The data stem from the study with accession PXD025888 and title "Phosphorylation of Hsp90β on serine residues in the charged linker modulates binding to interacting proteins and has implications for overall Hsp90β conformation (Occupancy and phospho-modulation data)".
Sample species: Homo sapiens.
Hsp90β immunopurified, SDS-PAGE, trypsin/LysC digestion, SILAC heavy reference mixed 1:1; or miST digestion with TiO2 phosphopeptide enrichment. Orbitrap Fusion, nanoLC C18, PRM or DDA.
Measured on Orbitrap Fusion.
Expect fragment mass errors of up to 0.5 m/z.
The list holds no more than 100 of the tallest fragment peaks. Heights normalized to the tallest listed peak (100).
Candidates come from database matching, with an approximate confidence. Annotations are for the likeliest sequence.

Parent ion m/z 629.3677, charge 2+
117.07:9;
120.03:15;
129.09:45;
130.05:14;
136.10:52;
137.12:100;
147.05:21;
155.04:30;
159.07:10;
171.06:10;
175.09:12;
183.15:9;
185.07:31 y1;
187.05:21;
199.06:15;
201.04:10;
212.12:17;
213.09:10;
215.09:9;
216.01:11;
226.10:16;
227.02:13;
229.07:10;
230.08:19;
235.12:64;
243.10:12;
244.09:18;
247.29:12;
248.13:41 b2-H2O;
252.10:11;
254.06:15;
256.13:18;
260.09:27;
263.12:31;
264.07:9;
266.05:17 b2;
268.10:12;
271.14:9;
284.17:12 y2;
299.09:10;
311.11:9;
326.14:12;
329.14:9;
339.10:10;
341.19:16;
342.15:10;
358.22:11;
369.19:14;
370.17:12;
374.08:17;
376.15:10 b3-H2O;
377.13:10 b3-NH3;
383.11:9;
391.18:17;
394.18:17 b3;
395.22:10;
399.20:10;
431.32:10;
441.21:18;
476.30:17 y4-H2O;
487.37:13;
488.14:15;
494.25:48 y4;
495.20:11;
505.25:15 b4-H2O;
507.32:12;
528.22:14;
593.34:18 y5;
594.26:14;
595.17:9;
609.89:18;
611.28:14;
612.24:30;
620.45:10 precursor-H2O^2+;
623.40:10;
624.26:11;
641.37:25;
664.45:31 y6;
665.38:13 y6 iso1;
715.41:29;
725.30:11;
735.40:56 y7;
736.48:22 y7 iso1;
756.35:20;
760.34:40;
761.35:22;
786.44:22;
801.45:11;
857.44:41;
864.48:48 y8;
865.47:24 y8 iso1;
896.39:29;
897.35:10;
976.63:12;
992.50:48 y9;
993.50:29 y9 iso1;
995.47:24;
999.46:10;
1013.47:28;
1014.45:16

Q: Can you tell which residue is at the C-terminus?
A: It is arginine (R).

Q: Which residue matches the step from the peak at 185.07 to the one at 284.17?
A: The separation is 99.10, consistent with valine (V) at residue mass 99.07.

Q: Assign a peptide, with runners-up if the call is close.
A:
  EK(+8)QEAAVPLVR(+10), 0.99

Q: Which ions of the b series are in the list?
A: b2 and b3.

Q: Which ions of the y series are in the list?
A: y1, y2, y4, y5, y6, y7, y8 and y9.